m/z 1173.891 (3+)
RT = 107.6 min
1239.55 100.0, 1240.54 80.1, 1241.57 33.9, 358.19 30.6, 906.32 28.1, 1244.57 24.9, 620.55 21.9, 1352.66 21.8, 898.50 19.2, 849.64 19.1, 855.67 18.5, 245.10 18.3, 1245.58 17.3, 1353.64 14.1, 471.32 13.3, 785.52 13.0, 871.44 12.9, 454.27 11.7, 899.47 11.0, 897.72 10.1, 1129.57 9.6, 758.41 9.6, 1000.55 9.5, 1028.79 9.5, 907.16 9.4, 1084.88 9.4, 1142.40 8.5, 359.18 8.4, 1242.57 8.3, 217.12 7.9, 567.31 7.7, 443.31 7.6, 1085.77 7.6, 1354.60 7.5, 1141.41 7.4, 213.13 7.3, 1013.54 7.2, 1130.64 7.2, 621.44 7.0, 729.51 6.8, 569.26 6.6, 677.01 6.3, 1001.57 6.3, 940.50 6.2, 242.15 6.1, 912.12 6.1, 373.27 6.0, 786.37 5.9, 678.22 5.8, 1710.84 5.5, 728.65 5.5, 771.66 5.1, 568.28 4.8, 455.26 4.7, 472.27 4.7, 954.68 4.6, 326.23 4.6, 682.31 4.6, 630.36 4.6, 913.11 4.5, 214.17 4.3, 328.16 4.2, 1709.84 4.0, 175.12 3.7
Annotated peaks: {"373.27": "y(3)", "245.10": "y(4)(2+)", "898.50": "y(8)", "1013.54": "y(9)", "1142.40": "y(10)", "1239.55": "y(11)", "620.55": "y(11)(2+)", "1352.66": "y(12)", "677.01": "y(12)(2+)", "1709.84": "y(15)", "855.67": "y(15)(2+)", "912.12": "y(16)(2+)", "630.36": "b(6)", "758.41": "b(7)", "871.44": "b(8)", "1000.55": "b(9)", "1129.57": "b(10)", "1244.57": "b(11)", "785.52": "b(14)(2+)", "849.64": "b(15)(2+)", "906.32": "b(16)(2+)", "954.68": "b(17)(2+)", "1084.88": "b(19)(2+)", "1141.41": "b(20)(2+)", "471.32": "y(4)-NH3", "242.15": "b(3)-H2O", "472.27": "y(4)-NH3 13C", "899.47": "y(8) 13C", "1001.57": "b(9) 13C", "1130.64": "b(10) 13C", "1240.54": "y(11) 13C", "1245.58": "b(11) 13C", "1353.64": "y(12) 13C"}
Peptide: SDGRDVQLEEDPDLQLPFLLPEDGYSCDVVR
Estimated probability: 0.99
Modified residues: none | Molecular formula: C152H235N39O55S | Explained intensity: 68% | Protein: Afadin (Afdn, Q9QZQ1) | Measured neutral mass: 3518.651 Da | Order not fixed by the main ion series: S1-V6, P12-L14, F18-L19, G24-C27, V29-R31

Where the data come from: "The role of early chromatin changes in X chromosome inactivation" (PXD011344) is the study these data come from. This sample is of Mus musculus origin. The sample: strain: TX1072 female embryonic stem cell line or derived clone; material: embryonic stem cell nuclear extract; extract: anti-FLAG immunoprecipitation, on-bead digest. The proteins had been digested by trypsin. Measured on Orbitrap Fusion (HCD). Low-resolution MS/MS; allow 0.5 m/z on fragment masses.